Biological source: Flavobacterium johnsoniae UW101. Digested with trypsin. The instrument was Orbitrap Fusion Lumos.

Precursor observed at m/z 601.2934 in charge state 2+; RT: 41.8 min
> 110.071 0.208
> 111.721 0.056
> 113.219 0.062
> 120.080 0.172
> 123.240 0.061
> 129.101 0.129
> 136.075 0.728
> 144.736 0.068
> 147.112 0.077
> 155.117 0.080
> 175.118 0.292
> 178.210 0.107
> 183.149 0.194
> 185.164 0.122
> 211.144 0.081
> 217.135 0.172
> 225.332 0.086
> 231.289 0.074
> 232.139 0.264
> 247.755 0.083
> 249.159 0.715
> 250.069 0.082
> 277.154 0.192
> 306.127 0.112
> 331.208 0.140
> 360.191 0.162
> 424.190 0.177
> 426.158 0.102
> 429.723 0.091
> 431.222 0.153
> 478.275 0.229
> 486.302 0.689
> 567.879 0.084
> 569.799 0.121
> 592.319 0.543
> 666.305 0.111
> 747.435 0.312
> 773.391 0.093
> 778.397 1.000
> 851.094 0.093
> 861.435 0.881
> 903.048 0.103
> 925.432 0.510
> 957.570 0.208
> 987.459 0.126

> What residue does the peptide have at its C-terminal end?
The residue is arginine (R).

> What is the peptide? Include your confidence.
YLM[Oxidation]WNFVGR
Confidence: 99%

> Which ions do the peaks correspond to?
- 120.080: immonium F
- 136.075: immonium Y
- 175.118: y1
- 232.139: y2
- 249.159: a2
- 277.154: b2
- 331.208: y3
- 360.191: b3-CH4SO
- 424.190: b3
- 478.275: y4
- 592.319: y5
- 778.397: y6
- 861.435: y7-CH4SO
- 925.432: y7